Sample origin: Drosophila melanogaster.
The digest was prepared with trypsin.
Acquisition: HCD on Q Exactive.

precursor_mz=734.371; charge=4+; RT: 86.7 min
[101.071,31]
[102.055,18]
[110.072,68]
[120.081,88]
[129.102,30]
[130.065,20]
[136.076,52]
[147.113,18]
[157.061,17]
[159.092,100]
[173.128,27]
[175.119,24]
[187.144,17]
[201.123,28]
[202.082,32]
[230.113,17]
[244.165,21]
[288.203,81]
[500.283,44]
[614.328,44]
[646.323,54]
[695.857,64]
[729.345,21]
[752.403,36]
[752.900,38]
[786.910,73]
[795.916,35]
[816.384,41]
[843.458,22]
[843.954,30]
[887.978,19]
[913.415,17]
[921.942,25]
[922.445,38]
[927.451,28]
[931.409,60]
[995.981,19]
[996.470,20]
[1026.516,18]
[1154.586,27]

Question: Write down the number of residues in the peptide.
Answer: 26 residues.

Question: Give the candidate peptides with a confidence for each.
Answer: RPSDTQELVQHVLSLATQDSDNPDLR, near certain, 99%

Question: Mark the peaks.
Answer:
101.071 → imm Q
102.055 → imm E
110.072 → imm H
173.128 → internal LS-28
175.119 → y1
201.123 → internal LS
230.113 → internal TQ
288.203 → y2
500.283 → y4
614.328 → y5
646.323 → b11^2+
695.857 → b12^2+
729.345 → y6
752.403 → b13^2+
752.900 → b13^2+ isotope
786.910 → b14-18^2+
795.916 → b14^2+
816.384 → y7
843.458 → b15-18^2+
843.954 → b15-17^2+
887.978 → b16^2+
927.451 → b8
931.409 → y8
1026.516 → b9
1154.586 → b10

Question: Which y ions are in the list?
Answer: y1, y2, y4, y5, y6, y7 and y8.

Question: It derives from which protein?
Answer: AP complex subunit beta (AP-1-2beta, Q24253), residues 496 to 521.

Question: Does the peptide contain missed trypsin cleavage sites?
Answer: Count: 0.

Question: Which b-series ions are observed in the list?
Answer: b8, b9, b10, b11, b12, b13, b14 and b16.